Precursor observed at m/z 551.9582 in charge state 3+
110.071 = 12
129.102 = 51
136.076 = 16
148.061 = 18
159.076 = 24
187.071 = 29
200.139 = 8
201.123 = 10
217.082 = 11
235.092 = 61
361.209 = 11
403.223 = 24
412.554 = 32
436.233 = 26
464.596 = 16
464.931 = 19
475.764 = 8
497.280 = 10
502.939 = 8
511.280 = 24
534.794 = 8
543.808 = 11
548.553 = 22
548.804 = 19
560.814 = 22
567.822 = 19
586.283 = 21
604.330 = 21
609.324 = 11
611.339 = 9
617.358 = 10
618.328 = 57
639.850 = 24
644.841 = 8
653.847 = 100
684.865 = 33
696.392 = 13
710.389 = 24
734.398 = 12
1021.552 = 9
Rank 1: DAVGKDGRVISHAISE
Match confidence: 90%
Chemical formula: C69H116N22O25 | Theoretical neutral mass: 1652.8482 Da | Precursor error: +2.8 ppm | Matched intensity: 51% | Backbone bonds with an ion: 7 of 15 | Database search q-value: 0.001 | Measured neutral mass: 1652.853 Da | Order not shown by the fragments: D1-A2, G4-D6, G7-H12
Peak annotations:
110.071 = 12 H immonium
129.102 = 51 unknown
136.076 = 16 unknown
148.061 = 18 y1
159.076 = 24 a2
187.071 = 29 b2
200.139 = 8 unknown
201.123 = 10 IS internal
217.082 = 11 y2-H2O
235.092 = 61 y2
361.209 = 11 unknown
403.223 = 24 unknown
412.554 = 32 unknown
436.233 = 26 unknown
464.596 = 16 unknown
464.931 = 19 unknown
475.764 = 8 unknown
497.280 = 10 b10-H2O^2
502.939 = 8 unknown
511.280 = 24 unknown
534.794 = 8 y10^2
543.808 = 11 unknown
548.553 = 22 unknown
548.804 = 19 unknown
560.814 = 22 unknown
567.822 = 19 unknown
586.283 = 21 b6
604.330 = 21 unknown
609.324 = 11 b12-H2O^2
611.339 = 9 unknown
617.358 = 10 unknown
618.328 = 57 b12^2
639.850 = 24 unknown
644.841 = 8 b13-H2O^2
653.847 = 100 b13^2
684.865 = 33 y13^2
696.392 = 13 unknown
710.389 = 24 b14^2
734.398 = 12 y14^2
1021.552 = 9 unknown

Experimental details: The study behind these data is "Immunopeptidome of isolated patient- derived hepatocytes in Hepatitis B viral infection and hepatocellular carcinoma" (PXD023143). Organism(s): Homo sapiens. Sample conditions: extract: HLA-I bound peptides (immunoprecipitation). Protease treatment was omitted before the peptides were measured. MS/MS on Orbitrap Fusion Lumos, fragmentation by HCD.